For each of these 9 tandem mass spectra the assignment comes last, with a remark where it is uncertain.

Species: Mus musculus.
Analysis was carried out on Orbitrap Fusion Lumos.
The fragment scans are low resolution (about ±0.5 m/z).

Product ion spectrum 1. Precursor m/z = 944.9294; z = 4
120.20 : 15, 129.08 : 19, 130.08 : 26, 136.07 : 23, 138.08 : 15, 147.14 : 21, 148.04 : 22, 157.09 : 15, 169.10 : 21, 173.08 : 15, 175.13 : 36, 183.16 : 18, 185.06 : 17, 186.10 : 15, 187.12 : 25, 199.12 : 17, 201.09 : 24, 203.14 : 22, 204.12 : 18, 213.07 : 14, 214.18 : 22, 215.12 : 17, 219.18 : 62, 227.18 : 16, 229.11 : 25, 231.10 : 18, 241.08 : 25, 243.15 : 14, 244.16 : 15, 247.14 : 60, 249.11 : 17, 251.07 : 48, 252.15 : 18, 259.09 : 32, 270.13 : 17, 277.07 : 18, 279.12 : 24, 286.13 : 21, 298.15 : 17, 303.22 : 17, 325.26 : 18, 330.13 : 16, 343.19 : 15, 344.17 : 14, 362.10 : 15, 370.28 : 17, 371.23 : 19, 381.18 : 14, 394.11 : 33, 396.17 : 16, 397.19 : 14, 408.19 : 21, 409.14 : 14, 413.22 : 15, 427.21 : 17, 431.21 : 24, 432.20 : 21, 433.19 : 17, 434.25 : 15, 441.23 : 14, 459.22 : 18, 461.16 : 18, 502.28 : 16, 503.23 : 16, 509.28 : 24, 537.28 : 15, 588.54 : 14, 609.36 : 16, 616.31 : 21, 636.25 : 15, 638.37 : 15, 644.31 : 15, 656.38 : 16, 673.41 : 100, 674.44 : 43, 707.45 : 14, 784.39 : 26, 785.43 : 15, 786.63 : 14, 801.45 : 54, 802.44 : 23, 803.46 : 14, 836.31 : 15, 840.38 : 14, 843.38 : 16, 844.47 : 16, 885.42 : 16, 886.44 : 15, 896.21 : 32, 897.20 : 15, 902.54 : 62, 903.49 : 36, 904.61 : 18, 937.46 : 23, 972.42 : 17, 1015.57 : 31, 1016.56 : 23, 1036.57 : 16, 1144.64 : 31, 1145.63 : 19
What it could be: no peptide assigned

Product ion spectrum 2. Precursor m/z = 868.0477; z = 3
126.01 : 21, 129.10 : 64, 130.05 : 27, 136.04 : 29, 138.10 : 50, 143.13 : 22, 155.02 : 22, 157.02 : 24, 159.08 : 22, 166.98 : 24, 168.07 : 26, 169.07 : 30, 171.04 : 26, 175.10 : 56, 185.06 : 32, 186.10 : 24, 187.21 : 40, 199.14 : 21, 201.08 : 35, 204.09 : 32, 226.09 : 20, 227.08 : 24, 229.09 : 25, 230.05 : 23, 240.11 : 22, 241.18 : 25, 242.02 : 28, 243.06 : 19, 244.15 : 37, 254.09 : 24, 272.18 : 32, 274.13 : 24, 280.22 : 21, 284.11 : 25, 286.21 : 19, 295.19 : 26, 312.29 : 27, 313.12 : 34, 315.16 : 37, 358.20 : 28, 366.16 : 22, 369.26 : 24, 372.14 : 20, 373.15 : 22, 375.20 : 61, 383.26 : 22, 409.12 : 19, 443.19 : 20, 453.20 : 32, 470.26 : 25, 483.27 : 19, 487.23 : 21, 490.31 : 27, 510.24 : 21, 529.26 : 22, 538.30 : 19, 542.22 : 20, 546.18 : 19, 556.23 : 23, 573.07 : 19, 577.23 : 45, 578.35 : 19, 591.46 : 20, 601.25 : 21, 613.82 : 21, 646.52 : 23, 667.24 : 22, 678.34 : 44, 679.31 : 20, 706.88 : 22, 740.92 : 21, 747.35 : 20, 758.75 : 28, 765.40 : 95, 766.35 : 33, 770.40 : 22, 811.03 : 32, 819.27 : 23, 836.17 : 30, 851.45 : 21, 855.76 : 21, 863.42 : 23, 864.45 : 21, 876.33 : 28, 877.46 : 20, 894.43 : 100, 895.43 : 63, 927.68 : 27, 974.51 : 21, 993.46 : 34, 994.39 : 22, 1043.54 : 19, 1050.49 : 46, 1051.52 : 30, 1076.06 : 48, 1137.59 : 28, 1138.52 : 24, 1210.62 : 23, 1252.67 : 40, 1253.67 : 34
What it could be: unidentified

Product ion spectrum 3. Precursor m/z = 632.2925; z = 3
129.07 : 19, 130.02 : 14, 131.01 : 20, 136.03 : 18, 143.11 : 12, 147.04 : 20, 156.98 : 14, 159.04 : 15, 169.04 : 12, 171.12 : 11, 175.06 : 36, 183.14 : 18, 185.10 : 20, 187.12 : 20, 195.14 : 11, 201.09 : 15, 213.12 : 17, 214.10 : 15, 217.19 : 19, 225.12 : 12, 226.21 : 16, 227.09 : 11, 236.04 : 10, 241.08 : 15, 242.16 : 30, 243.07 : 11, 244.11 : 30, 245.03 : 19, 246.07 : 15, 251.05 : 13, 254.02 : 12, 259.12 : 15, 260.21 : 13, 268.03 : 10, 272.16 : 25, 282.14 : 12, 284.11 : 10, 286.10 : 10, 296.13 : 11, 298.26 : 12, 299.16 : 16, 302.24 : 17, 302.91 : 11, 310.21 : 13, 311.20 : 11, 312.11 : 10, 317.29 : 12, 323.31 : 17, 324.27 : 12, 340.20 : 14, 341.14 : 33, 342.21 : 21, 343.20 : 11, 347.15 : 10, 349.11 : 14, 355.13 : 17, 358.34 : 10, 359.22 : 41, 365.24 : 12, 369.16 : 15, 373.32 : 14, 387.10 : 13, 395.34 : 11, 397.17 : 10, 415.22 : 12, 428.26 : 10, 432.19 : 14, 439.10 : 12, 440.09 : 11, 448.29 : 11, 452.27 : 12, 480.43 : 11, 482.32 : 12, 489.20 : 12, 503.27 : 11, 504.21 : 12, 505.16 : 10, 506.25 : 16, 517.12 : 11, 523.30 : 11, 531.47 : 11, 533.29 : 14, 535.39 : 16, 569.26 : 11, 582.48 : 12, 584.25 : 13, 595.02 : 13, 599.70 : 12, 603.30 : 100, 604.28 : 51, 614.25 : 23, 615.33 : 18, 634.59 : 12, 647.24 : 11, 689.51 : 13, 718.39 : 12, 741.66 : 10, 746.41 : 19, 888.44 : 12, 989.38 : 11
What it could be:
1) LQPSSS[+79.9663]PETGLDPFPSR	toss-up
2) LQPSS[+79.9663]SPETGLDPFPSR	long shot
3) LQPS[+79.9663]SSPETGLDPFPSR	long shot
4) LQPSSSPET[+79.9663]GLDPFPSR	long shot
Positional isomers that this scan does not fully resolve.
Annotated peaks for the first candidate:
y1: 175.06
b2: 242.16
y3: 359.22
b9++: 504.21
y4: 506.25
y5: 603.30
y5 isotope: 604.28
y6: 718.39
y8: 888.44
y9 or b9-H2O: 989.38

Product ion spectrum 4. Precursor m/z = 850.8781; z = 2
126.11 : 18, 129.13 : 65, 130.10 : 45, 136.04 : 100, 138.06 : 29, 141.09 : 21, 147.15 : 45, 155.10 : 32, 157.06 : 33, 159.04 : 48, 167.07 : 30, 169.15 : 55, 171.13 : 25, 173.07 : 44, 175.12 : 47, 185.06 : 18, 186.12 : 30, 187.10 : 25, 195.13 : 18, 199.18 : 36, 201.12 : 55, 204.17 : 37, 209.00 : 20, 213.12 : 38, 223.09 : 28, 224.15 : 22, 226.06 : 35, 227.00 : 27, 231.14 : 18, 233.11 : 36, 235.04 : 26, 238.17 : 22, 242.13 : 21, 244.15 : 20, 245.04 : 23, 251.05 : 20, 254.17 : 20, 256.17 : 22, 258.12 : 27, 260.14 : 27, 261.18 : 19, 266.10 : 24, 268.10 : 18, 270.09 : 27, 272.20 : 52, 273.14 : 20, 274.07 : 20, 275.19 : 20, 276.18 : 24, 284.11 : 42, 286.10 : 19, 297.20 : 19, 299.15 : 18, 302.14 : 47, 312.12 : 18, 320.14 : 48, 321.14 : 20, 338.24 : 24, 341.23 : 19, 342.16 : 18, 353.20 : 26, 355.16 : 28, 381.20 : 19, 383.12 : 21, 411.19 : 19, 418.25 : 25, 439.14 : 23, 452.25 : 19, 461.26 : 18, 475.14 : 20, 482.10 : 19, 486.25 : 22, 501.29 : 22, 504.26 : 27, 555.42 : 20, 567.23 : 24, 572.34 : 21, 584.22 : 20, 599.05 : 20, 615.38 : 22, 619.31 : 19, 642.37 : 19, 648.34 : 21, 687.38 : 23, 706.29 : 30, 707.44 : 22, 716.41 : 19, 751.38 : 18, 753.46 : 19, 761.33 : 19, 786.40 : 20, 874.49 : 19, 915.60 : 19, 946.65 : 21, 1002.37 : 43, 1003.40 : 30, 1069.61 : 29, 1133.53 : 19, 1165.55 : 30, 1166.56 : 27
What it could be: unassigned

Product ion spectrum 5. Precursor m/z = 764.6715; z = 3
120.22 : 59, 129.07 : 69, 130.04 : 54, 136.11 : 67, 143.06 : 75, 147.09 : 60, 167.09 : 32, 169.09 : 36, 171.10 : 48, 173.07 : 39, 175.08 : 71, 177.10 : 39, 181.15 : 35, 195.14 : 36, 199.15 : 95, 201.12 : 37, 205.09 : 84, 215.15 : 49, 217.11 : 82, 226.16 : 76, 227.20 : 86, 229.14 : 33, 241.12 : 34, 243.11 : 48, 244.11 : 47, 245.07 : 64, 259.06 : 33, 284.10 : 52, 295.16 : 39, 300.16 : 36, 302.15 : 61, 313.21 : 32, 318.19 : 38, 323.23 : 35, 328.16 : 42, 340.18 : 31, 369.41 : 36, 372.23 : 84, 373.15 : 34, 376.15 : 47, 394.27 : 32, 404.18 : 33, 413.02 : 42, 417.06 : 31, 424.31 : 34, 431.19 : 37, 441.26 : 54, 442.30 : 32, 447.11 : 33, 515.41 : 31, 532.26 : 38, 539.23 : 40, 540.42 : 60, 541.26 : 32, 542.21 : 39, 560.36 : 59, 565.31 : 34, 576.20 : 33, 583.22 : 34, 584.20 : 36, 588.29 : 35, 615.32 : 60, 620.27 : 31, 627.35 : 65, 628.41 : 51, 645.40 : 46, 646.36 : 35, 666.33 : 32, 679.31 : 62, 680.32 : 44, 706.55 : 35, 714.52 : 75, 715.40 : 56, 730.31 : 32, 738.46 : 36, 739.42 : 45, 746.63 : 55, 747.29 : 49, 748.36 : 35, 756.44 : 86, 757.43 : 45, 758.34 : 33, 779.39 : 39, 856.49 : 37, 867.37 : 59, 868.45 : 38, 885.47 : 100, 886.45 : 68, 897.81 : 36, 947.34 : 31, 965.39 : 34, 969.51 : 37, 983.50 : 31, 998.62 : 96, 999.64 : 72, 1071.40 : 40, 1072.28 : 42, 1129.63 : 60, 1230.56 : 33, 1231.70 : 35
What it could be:
1) FGLEGDEESTMLEESVS[+79.9663]PKK	near certain
Precursor mass error: +0.5 ppm
Annotated peaks:
y1: 147.09
a2: 177.10
b2: 205.09
b3: 318.19
y3: 372.23
b4: 447.11
y4: 539.23
y8: 983.50

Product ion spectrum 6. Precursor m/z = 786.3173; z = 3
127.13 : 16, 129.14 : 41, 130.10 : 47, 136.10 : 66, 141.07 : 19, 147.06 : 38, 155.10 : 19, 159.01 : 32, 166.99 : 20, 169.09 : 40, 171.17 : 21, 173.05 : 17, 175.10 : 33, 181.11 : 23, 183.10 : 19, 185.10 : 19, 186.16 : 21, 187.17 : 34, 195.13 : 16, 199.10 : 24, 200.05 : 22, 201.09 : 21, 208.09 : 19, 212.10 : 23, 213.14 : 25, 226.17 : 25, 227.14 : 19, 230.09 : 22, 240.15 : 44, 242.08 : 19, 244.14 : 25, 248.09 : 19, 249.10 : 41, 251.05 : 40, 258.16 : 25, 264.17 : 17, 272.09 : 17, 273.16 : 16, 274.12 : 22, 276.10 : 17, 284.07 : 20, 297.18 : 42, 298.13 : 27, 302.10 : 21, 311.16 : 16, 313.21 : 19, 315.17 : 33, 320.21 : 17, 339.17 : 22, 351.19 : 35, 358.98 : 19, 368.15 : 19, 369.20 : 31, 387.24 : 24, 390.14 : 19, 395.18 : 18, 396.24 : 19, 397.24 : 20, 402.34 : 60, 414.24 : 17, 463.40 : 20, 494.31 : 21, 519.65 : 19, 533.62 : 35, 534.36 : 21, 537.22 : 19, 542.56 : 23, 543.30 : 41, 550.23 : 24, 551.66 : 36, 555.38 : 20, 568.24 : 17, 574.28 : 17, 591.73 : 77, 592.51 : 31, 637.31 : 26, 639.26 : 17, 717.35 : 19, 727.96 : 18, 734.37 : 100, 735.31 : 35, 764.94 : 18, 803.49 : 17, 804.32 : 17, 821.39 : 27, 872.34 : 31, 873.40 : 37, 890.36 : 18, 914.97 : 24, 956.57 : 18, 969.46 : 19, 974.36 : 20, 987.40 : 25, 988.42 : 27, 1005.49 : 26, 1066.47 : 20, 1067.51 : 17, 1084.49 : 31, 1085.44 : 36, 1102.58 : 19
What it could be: none found

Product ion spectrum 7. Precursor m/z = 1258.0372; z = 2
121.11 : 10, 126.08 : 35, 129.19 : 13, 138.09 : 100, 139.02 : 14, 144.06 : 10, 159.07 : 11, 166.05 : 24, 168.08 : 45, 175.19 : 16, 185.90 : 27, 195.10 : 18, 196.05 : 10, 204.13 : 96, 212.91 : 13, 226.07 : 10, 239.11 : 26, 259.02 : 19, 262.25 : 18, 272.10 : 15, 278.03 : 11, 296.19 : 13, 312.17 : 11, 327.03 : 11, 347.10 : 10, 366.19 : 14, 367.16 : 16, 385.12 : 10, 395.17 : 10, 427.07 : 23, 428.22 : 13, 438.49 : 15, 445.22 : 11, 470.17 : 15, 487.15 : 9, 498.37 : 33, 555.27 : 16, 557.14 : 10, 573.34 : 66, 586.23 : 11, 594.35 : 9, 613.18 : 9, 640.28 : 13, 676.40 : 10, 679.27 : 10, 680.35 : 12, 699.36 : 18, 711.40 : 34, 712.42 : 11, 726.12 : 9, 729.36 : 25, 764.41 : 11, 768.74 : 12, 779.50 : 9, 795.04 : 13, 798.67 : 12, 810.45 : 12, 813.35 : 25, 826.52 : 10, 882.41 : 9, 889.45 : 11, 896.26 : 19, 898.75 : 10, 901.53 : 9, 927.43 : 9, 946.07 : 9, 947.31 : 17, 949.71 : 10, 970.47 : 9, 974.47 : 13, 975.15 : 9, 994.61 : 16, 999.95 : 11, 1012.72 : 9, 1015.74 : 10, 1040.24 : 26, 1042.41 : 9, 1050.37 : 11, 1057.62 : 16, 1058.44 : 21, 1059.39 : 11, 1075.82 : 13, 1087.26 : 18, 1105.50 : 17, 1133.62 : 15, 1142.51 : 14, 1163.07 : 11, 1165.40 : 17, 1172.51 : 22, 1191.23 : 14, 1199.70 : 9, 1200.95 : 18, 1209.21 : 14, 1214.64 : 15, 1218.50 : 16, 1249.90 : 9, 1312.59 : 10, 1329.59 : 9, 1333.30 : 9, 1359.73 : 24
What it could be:
1) HTGMASIDSSAPETTSDSS[+79.9663]PTLSR	likely
2) HTGMASIDSSAPET[+79.9663]TSDSSPTLSR	long shot
Positional isomers that this scan does not fully resolve.
Annotated peaks for the first candidate:
y1: 175.19
b2: 239.11
y2: 262.25
b3-H2O: 278.03
b3: 296.19
b4: 427.07
a5: 470.17
b5: 498.37
y5: 573.34
b7-H2O: 680.35
y7-H3PO4: 729.36
b8: 813.35
b9-H2O: 882.41
b11: 1058.44
b11 isotope: 1059.39
y11-H3PO4: 1133.62
precursor-H3PO4++: 1209.21
y13-H3PO4: 1359.73

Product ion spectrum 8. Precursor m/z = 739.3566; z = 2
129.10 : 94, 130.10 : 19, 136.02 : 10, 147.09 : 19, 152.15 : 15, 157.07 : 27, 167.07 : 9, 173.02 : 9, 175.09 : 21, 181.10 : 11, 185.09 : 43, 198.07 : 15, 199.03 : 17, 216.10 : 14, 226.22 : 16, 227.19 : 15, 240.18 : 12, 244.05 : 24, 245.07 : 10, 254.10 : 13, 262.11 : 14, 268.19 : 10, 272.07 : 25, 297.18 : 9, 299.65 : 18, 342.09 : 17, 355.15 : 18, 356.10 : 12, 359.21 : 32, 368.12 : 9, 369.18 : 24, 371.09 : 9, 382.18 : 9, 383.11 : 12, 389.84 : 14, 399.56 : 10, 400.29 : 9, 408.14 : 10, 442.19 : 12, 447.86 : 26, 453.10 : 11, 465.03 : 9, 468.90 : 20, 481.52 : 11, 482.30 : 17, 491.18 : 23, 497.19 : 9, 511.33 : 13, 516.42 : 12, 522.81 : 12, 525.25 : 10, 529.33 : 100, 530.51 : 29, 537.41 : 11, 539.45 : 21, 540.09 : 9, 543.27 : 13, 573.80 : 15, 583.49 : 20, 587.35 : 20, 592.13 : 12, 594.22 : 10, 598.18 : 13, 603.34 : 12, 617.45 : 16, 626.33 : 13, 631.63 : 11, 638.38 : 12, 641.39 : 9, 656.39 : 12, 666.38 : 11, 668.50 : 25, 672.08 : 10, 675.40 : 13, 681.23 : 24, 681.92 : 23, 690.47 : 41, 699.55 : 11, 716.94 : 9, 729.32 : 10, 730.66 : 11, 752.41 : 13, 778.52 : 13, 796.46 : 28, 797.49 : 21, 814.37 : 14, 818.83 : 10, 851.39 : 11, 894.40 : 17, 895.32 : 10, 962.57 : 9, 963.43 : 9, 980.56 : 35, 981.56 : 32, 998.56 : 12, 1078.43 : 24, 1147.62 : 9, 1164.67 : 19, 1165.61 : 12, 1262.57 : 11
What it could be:
1) RLSGPSTPSPS[+79.9663]PSK	toss-up
2) RLSGPSTPS[+79.9663]PSPSK	long shot
3) RLSGPST[+79.9663]PSPSPSK	long shot
4) RLSGPSTPSPSPS[+79.9663]K	long shot
Positional isomers that this scan does not fully resolve.
Annotated peaks for the first candidate:
a1: 129.10
y1: 147.09
y4-H3PO4: 400.29
y5-H3PO4: 497.19
b5: 511.33
b6: 598.18
y7-H3PO4 or b7-H2O: 681.23
precursor-H3PO4++: 690.47
precursor-H2O++: 730.66
b8-H2O: 778.52
b8: 796.46
b10-H2O: 962.57
b10-NH3: 963.43
b10: 980.56
b11: 1147.62

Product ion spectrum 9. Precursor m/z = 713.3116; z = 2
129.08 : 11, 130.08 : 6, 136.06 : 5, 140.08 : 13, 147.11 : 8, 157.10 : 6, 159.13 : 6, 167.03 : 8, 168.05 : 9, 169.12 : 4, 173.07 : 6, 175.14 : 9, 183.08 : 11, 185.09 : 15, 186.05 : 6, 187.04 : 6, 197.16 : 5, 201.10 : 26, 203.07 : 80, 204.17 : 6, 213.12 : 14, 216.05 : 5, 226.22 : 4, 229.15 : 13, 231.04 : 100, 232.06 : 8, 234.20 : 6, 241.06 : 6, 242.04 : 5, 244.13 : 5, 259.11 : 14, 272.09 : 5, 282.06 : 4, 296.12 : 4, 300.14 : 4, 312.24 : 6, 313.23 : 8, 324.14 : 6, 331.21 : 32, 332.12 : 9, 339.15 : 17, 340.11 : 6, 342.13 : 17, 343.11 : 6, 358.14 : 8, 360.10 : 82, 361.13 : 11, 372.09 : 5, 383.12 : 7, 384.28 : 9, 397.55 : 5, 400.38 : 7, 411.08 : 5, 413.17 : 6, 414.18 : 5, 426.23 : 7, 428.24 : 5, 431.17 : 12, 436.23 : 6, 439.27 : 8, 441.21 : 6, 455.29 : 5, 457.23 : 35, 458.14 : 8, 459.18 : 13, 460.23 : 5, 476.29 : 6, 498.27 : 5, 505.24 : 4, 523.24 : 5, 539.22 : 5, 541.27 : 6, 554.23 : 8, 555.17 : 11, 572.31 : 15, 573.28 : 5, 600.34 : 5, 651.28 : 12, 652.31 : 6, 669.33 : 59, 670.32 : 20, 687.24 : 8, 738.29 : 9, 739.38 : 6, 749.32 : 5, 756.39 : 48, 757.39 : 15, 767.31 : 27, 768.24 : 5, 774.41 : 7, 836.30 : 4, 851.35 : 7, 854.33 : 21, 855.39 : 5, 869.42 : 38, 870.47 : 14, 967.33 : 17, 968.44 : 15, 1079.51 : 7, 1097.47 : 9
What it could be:
1) TEEVLSPDGS[+79.9663]PSK	near certain
Precursor mass error: +1.0 ppm
Annotated peaks:
y1-H2O: 129.08
y1: 147.11
a2: 203.07
b2-H2O: 213.12
b2: 231.04
y2: 234.20
y3-H2O: 313.23
y3: 331.21
b3-H2O: 342.13
b3: 360.10
b3 isotope: 361.13
y7++: 384.28
a4: 431.17
b4-H2O: 441.21
y5-H3PO4: 457.23
y5-H3PO4 isotope: 458.14
b4: 459.18
b4 isotope: 460.23
y4: 498.27
b5-H2O: 554.23
y5: 555.17
b5 or y6-H3PO4: 572.31
y7-H3PO4: 669.33
b7-H2O: 738.29
y7-H2O: 749.32
b7 or y8-H3PO4: 756.39
y7: 767.31
y7 isotope: 768.24
y8-H2O: 836.30
y8: 854.33
y8 isotope: 855.39
y9-H3PO4: 869.42
y9-H3PO4 isotope: 870.47
y9: 967.33
y11-H3PO4: 1097.47